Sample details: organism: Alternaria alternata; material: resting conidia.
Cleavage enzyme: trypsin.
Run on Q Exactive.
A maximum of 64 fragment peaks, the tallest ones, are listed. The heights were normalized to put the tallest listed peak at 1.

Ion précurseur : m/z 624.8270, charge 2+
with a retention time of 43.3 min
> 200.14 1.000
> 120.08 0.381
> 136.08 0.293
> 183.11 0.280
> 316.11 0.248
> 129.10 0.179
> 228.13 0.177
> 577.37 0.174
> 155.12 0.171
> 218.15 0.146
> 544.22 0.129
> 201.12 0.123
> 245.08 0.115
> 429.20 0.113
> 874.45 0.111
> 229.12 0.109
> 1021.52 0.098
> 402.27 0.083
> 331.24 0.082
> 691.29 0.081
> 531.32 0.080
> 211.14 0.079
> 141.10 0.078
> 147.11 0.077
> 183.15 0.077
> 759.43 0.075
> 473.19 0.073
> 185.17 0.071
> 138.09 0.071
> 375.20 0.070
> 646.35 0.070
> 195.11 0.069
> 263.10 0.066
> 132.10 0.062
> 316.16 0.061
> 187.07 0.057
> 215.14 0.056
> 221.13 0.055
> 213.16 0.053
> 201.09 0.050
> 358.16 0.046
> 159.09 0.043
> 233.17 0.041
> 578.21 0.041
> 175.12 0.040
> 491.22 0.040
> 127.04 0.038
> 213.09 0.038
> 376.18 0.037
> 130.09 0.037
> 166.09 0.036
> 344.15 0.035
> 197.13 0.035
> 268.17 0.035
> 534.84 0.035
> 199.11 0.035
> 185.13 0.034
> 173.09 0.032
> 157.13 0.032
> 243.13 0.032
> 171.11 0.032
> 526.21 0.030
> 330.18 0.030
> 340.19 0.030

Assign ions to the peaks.
y1 147.11
y2 218.15
y3 331.24
y4 402.27
y5 531.32
y7 759.43
y8 874.45
y9 1021.52
b2 228.13
b3 375.20
y1-18 129.10
y1-17 130.09
y2-17 201.12
a2 200.14
internal-AI-28 157.13
internal-EA-28 173.09
internal-AI 185.13
internal-EA 201.09
internal-DI 229.12
internal-DE 245.08
internal-FD 263.10
internal-DEA 316.11
internal-DID 344.15
internal-IDE 358.16
internal-LFD 376.18
internal-IDEA 429.20
internal-DIDE 473.19
imm(F) 120.08

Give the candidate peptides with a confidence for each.
1. NLFDIDEAIAK (very high, 99%)